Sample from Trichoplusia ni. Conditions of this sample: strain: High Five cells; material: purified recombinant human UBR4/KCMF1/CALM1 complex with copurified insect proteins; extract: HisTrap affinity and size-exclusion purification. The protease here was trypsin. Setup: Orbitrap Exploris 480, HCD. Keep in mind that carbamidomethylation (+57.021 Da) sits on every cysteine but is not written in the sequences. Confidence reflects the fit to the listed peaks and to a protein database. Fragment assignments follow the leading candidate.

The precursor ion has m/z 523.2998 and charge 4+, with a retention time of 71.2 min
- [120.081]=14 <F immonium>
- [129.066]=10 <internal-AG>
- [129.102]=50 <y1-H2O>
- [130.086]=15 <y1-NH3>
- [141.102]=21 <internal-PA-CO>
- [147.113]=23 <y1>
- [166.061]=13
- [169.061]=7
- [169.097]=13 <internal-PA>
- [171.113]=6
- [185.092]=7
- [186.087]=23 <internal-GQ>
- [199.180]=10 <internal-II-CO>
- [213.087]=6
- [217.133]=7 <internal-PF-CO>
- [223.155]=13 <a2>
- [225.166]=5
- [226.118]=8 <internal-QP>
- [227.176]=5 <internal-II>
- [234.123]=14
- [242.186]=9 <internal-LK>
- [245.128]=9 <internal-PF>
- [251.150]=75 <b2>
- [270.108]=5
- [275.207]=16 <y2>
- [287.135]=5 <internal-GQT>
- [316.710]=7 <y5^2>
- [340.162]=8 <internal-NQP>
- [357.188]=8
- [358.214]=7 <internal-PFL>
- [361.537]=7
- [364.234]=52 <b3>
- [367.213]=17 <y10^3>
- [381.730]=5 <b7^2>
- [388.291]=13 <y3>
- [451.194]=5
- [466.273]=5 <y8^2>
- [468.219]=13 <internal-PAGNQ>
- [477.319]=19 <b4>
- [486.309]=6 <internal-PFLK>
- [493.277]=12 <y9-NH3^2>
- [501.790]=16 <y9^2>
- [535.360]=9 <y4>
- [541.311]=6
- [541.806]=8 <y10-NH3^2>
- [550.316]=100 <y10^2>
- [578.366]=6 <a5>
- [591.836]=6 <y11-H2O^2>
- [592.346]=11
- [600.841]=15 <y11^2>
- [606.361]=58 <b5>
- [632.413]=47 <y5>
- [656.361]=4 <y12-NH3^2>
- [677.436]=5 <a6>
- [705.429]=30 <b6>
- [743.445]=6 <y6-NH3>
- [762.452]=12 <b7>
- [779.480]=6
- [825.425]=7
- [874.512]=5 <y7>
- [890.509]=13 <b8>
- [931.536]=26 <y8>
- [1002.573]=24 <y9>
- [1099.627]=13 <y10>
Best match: LHIIEVGQTPAGNQPFLKK
Posterior probability: 99%
Could also be: none
Modifications: none | Chemical formula: C96H156N26O26 | Precursor error: +0.8 ppm | Share of listed intensity explained: 89% | Backbone bonds with an ion: 16 of 18 | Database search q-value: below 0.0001 | Protein: Clathrin heavy chain (LOC113493842, A0A7E5VH70) | Taxon: Trichoplusia ni